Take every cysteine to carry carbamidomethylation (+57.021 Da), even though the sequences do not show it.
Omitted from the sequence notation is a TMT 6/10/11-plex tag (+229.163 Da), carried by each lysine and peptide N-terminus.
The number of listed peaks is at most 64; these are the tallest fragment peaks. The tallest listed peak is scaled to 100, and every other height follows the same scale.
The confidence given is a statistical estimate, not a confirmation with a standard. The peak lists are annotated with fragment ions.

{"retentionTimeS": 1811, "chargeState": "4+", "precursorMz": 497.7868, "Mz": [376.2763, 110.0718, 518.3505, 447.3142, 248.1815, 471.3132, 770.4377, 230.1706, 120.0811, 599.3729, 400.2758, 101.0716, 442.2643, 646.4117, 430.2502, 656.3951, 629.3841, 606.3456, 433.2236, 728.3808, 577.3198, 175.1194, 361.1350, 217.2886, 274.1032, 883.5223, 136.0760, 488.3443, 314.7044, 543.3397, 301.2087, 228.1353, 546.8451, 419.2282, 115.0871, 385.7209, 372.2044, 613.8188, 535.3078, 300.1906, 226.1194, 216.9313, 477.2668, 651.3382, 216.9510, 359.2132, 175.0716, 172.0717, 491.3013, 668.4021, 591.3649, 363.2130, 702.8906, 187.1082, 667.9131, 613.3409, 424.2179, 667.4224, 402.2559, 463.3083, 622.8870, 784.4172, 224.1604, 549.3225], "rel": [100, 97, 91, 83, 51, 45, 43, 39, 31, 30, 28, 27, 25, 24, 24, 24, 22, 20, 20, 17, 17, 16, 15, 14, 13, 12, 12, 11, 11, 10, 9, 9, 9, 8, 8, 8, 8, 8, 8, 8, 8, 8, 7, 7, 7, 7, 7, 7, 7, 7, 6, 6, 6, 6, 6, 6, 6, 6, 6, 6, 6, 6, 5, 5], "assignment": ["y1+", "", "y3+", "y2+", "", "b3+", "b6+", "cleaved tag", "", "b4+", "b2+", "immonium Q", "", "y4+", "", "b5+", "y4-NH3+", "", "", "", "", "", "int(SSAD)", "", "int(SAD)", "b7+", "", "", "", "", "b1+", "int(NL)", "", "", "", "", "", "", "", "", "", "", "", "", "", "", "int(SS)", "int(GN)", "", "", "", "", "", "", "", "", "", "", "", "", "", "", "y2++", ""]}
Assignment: AVAQGNLSSADVQAAK
Confidence in the match: confident, 99%
Other contenders: none
PTMs: only the fixed ones
Molecular formula: C79[13C]8H148N22[15N]2O28
Matched intensity: 52%
Bond coverage: 11 of 15
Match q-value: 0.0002
From protein: Cytochrome b-c1 complex subunit 2, mitochondrial (Uqcrc2, P32551)
Measured neutral mass: 1987.118 Da
Order not fixed by the main ion series: S8-V12

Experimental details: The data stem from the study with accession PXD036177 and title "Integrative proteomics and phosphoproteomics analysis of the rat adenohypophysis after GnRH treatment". Species sampled: Rattus norvegicus. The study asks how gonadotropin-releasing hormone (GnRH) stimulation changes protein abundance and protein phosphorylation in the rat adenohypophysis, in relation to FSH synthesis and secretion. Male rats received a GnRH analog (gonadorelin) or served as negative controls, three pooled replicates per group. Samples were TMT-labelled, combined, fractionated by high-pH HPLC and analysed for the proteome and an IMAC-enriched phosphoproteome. Sample details: material: adenohypophysis; multiplexed conditions: negative control and GnRH (gonadorelin) treated. Peptides were generated by digestion with trypsin. Mass spectrometer: Q Exactive HF. Fragmentation method: HCD.